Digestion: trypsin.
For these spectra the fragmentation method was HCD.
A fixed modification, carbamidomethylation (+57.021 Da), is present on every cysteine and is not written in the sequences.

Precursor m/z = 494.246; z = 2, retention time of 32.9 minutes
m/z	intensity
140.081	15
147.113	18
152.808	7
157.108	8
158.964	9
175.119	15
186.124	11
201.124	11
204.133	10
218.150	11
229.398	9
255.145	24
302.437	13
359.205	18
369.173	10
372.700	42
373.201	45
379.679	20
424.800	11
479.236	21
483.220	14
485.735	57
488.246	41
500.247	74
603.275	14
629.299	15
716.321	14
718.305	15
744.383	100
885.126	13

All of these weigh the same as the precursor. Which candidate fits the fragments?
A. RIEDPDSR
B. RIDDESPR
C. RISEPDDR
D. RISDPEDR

B
Matched ions (b and y): 2 for A, 7 for B, 2 for C and 2 for D.

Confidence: firm
Peak annotations: {"500.247": "b4", "485.735": "p-17^2+", "488.246": "y4", "255.145": "y2-17", "359.205": "y3", "718.305": "y6", "175.119": "y1", "603.275": "y5", "716.321": "b6", "483.220": "b4-17", "157.108": "y1-18"}